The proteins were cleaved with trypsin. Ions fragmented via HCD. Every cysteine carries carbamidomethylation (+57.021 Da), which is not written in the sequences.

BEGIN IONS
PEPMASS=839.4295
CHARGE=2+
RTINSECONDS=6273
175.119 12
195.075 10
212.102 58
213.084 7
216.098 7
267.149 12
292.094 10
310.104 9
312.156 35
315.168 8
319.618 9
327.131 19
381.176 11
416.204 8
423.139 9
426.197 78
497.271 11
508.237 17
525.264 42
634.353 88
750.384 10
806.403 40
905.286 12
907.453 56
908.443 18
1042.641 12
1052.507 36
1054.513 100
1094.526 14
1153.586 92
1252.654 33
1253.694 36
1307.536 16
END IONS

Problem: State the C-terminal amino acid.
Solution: Arginine, written R.

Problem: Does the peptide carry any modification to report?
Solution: Affirmative: deamidation on N10.

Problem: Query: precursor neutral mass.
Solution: M = (m/z − 1.00728) × 2 = 1676.844 Da.

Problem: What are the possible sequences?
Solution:
  NPDVVVFTGN[Deamidated]SVSSVR [98%]

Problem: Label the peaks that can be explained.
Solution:
mz,ion
175.119,y1
634.353,y6
806.403,y8
907.453,y9
1054.513,y10
1153.586,y11
1252.654,y12
212.102,b2
327.131,b3
426.197,b4
525.264,b5
195.075,b2-NH3
310.104,b3-NH3
508.237,b5-NH3
497.271,a5
312.156,int PDV

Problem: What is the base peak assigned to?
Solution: The peak at m/z 1054.513 is assigned to y10, which represents the last 10 residues (FTGNSVSSVR), charge 1+.

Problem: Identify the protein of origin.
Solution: PhoD-like phosphatase metallophosphatase domain-containing protein (Bd2384, Q6MKK4, Bdellovibrio bacteriovorus), residues 86 to 101.

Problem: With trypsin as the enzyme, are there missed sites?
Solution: Missed sites: 0.